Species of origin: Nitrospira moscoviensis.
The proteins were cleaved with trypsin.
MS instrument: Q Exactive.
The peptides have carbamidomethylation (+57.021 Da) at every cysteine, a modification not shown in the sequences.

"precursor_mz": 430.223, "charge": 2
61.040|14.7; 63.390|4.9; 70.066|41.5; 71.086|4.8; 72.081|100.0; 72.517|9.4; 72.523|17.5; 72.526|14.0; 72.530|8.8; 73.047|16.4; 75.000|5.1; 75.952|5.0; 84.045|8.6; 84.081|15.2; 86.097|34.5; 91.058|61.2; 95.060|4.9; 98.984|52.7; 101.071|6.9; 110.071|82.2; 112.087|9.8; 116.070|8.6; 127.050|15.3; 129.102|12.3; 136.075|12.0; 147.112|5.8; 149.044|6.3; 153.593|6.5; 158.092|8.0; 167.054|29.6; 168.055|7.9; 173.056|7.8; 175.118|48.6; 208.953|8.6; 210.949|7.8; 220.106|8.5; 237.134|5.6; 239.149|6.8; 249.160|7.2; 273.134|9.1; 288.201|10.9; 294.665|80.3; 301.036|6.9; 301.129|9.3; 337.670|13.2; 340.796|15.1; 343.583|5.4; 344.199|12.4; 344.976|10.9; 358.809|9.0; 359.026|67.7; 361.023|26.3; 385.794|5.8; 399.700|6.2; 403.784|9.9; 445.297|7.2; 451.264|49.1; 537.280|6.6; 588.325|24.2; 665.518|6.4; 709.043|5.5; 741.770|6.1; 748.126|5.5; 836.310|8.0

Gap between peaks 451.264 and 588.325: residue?
The step is 137.061; histidine (H) has residue mass 137.059 and matches it.

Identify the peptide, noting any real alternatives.
GDVHYIR - 99%

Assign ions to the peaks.
immonium V (72.081), immonium H (110.071), y(4)++ (294.665), y(3) (451.264), y(1) (175.118), immonium L/I (86.097), y(4) (588.325), y(5)++ (344.199), immonium Y (136.075), y(2) (288.201), immonium R-NH3 (112.087), int(HY) (301.129), int(HY-CO) (273.134), y(1)-NH3 (158.092), b(2) (173.056), int(VH) (237.134)

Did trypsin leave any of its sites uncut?
There are none.

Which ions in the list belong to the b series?
b2.